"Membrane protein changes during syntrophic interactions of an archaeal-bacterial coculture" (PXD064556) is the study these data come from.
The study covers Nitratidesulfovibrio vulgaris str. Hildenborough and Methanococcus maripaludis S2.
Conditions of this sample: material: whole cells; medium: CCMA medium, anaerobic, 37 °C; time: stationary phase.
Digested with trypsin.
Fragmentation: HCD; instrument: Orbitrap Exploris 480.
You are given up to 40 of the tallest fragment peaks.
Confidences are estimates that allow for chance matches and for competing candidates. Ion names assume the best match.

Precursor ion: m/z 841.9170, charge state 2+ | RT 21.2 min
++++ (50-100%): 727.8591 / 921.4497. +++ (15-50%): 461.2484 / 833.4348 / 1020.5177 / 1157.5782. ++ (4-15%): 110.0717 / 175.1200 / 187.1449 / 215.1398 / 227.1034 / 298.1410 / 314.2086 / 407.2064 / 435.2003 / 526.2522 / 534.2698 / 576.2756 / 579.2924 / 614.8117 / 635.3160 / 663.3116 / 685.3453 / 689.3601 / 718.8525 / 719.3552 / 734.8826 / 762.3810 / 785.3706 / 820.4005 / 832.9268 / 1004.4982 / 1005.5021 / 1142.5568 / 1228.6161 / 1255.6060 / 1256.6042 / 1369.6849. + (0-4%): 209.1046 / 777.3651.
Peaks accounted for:
110.07 → Imm-H
175.12 → y1
209.10 → int(AH)
227.10 → int(PE)
298.14 → int(PEA)
435.20 → int(PEAH)
461.25 → y4
526.25 → b5
534.27 → int(PEAHV)
576.28 → y5
579.29 → y10(2+)
614.81 → y11(2+)
635.32 → a6
663.31 → b6
689.36 → y6
718.85 → y13-H2O(2+)
719.36 → y13-H2O(2+) iso1
727.86 → y13(2+)
762.38 → b7
785.37 → y14(2+)
820.40 → y7
921.45 → y8
1020.52 → y9
1157.58 → y10
1228.62 → y11
Putative peptide: LDPEAHVTMIDQASR, 99%
PTMs: none | Chemical formula: C70H115N21O25S | Calculated monoisotopic mass: 1681.8094 Da | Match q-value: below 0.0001 | Species: Nitratidesulfovibrio vulgaris | Observed mass: 1681.819 Da